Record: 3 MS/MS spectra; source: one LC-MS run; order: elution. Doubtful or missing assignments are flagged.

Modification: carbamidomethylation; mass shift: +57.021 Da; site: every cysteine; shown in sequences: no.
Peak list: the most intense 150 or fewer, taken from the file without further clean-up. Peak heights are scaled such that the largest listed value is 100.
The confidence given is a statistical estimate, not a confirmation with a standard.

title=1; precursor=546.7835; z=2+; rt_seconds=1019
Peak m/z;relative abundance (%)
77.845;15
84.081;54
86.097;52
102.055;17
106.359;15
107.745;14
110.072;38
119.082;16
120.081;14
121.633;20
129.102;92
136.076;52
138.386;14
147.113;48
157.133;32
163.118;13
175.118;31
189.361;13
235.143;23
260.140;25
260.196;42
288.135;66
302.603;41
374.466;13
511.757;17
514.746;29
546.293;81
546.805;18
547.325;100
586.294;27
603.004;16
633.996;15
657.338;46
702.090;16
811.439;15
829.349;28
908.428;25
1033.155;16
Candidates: no confident match

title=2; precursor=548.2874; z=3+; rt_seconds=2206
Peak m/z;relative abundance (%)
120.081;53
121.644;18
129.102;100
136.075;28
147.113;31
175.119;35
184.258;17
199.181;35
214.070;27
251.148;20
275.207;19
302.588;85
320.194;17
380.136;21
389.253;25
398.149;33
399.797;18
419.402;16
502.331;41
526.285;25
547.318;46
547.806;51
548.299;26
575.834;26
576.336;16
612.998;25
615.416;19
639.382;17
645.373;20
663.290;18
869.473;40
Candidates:
1) EMHISTAEEILNKK [fairly high, 90%]
Order taken from the database: E1-H3, I4-E9
Peaks accounted for: y1-H2O 129.102, y1 147.113, y2 275.207, b3-H2O 380.136, y3 389.253, b3 398.149, y4 502.331, y5 615.416

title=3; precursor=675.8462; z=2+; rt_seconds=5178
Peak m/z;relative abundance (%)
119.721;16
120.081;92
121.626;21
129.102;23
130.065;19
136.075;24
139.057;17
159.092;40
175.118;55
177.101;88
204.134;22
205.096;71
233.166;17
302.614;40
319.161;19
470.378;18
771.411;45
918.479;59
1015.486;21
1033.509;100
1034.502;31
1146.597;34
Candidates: none found

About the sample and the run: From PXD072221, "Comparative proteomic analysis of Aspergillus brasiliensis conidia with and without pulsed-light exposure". Species sampled: Aspergillus brasiliensis CBS 101740. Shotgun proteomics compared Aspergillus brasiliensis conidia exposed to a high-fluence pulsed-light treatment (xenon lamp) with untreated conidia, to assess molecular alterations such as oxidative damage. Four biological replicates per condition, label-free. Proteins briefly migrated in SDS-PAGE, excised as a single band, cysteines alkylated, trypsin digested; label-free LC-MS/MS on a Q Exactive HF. Experimental condition: strain: CBS 101740; material: conidia; treatment: untreated control; dose: 0 J/cm2. Digestion of the proteins employed trypsin. MS instrument: Q Exactive HF.